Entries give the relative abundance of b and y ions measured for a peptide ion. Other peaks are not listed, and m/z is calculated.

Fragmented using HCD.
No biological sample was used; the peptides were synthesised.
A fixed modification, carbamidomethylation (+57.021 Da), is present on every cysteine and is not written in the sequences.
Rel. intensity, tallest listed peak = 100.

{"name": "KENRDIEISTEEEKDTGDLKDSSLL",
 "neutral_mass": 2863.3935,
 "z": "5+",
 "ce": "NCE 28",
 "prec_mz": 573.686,
 "Mz": [132.1019,245.1860,322.1616,378.7036,443.2249,474.2437,499.7669,517.2579,534.2770,543.2829,560.2721,567.9479,593.8068,606.2902,639.9727,643.3158,646.3406,658.3281,697.3222,722.8494,735.0169,741.3689,775.3832,777.7152,787.3707,816.0575,845.0682,851.4182,874.0789,885.4424,998.5266,1045.4796,1102.0217,1111.5497],
 "rel": [100.0,7.5,4.7,2.8,10.3,4.6,20.0,7.2,6.0,8.6,2.9,7.9,6.9,5.3,3.6,2.1,3.6,14.0,21.5,14.4,13.6,6.3,3.7,3.9,9.7,9.2,3.9,4.7,4.6,6.9,3.8,12.3,9.2,4.2],
 "assignment": ["y1+","y2+","b5++","b6++","b7++","y13+++","b8++","y14+++","y5+","b9++","y15+++","b14+++","b10++","b15+++","b16+++","b5+","y12++","b11++","b18+++","b12++","b19+++","y20+++","y14++","b20+++","b13++","b21+++","b22+++","b14++","b23+++","b7+","b8+","b18++","b19++","y20++"]}

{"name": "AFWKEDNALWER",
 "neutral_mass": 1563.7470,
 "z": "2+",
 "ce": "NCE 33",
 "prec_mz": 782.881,
 "Mz": [175.1190,219.1128,304.1616,405.1921,490.2408,533.2871,580.7884,603.3250,662.3297,673.8280,747.3622,777.3566,788.4050,891.3995,903.4319,962.4366,1032.4745,1075.5208,1160.5695,1261.6000,1346.6488,1390.6426,1493.7172],
 "rel": [13.5,10.2,7.1,5.6,15.1,1.0,33.1,9.8,6.1,27.1,6.1,2.7,30.3,1.0,38.7,1.2,100.0,1.3,49.1,0.5,17.7,0.6,0.5],
 "assignment": ["y1+","b2+","y2+","b3+","y3+","b4+","y9++","y4+","b5+","y10++","y11++","b6+","y6+","b7+","y7+","b8+","y8+","b9+","y9+","b10+","y10+","b11+","y11+"]}

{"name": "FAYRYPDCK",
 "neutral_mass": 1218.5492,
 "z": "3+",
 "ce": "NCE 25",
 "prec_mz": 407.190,
 "Mz": [147.1128,219.1128,260.1152,269.6423,307.1435,351.1739,382.1761,419.6974,422.1704,457.2138,501.2291,519.2231,536.7477,538.2772,682.2865,701.3406,838.3876,913.4203],
 "rel": [4.2,8.1,1.4,1.0,42.1,0.4,0.3,2.7,1.9,0.7,77.2,7.4,100.0,1.9,2.8,1.6,0.9,0.3],
 "assignment": ["y1+","b2+","y4++","b4++","y2+","b5++","b3+","y6++","y3+","b7++","y7++","y4+","y8++","b4+","y5+","b5+","y6+","b7+"]}

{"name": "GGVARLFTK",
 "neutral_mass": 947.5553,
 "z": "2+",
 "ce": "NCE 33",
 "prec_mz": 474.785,
 "Mz": [115.0502,147.1128,214.1186,221.1321,248.1605,277.6741,285.1557,351.2083,368.2292,395.2289,401.7321,417.7634,441.2568,446.2742,508.3130,554.3409,664.4141,701.4093,735.4512,802.4570,834.5196,891.5411],
 "rel": [8.6,94.3,21.0,5.3,66.8,3.0,5.5,2.6,9.7,13.4,4.8,21.5,49.6,29.7,7.6,45.3,17.0,100.0,70.6,45.5,10.5,1.3],
 "assignment": ["b2+","y1+","b3+","b5++","y2+","b6++","b4+","b7++","y6++","y3+","b8++","y7++","b5+","y8++","y4+","b6+","y5+","b7+","y6+","b8+","y7+","y8+"]}

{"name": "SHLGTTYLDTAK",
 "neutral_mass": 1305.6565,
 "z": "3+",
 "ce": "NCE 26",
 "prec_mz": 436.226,
 "Mz": [147.1128,218.1499,225.0982,274.1579,299.1532,319.1976,338.1823,355.6896,395.2037,434.2245,496.2514,547.3086,597.2991,710.3719,760.3624,811.4196],
 "rel": [23.7,18.1,40.2,8.5,2.6,15.3,29.2,7.0,17.4,37.7,23.2,60.8,100.0,18.1,60.6,2.5],
 "assignment": ["y1+","y2+","b2+","y5++","b6++","y3+","b3+","y6++","b4+","y4+","b5+","y5+","b6+","y6+","b7+","y7+"]}

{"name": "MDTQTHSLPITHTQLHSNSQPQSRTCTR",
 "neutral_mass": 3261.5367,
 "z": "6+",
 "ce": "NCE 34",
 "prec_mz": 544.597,
 "Mz": [175.1190,247.0747,335.8347,390.6927,436.1973,454.7220,503.2484,506.2318,520.2428,531.2560,537.2449,557.9375,567.2776,610.7936,634.3063,667.8151,679.9926,693.3461,711.3311,713.6751,751.3698,779.8606,780.3781,783.7208,836.4026,850.4261,900.4319,950.9557],
 "rel": [16.8,13.6,6.4,2.9,2.7,4.4,100.0,8.4,11.5,8.6,11.0,3.8,14.0,28.1,26.6,36.8,31.6,7.7,55.7,31.1,6.6,28.1,23.3,28.0,13.7,3.2,10.2,14.9],
 "assignment": ["y1+","b2+","y8+++","y6++","y3+","y7++","y8++","b9++","y13+++","b14+++","y4+","y14+++","y9++","y10++","y16+++","y11++","y17+++","y5+","y12++","y18+++","y19+++","y13++","y6+","y20+++","y14++","y22+++","y15++","y16++"]}

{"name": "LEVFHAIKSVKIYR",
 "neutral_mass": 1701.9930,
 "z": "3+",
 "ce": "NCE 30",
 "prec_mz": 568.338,
 "Mz": [175.1190,243.1339,290.1843,338.1823,339.7185,342.2024,383.2345,447.2820,451.2664,489.2708,503.8240,539.3426,562.8268,579.3613,607.8720,626.3297,626.8743,678.4297,681.4062,683.4163,697.3668,730.9404,765.4617,795.4617,810.4509,893.5567,938.5458,1006.6407,1077.6779,1124.6462],
 "rel": [6.6,68.0,4.3,4.8,2.4,13.8,9.4,7.4,13.1,1.4,5.0,22.6,1.2,18.4,58.4,3.4,2.4,5.7,65.0,1.6,7.9,100.0,18.6,48.0,5.3,11.5,1.9,8.5,10.4,0.8],
 "assignment": ["y1+","b2+","y4++","y2+","y5++","b3+","y6++","y7++","y3+","b4+","y8++","y9++","b10++","y4+","y10++","b5+","b11++","y5+","y11++","b12++","b6+","y12++","y6+","y13++","b7+","y7+","b8+","y8+","y9+","b10+"]}